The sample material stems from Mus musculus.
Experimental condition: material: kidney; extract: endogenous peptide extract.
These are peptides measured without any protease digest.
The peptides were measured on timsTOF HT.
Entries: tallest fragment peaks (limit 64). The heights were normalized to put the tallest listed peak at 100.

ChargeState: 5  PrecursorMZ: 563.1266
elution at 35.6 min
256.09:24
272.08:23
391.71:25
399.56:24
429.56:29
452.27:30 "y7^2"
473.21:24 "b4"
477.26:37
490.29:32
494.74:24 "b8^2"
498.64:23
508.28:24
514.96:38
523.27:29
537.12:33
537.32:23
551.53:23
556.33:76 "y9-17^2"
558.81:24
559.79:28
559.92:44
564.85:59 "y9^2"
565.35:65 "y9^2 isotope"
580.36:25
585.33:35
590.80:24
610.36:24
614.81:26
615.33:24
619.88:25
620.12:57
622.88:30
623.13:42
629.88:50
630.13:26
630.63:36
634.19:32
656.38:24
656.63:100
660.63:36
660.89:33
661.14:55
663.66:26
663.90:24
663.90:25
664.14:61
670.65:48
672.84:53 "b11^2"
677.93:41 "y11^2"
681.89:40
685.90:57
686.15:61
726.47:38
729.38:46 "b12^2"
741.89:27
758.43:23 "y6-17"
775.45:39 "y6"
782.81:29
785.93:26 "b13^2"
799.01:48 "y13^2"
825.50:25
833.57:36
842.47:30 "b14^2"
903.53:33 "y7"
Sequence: ATYHRLMDKVELLLPKKLRPLYN, probable
PTMs: none; Theoretical neutral mass: 2810.5993 Da; Intensity explained: 27%; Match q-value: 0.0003; From protein: Mitochondrial pyruvate carrier 2 (Mpc2, Q9D023); Position in protein: 11-33; Organism: Mus musculus; Precursor neutral mass: 2810.597 Da; Order not fixed by the main ion series: A1-H4, R5-D8, K9-V10, P15-K16, L18-N23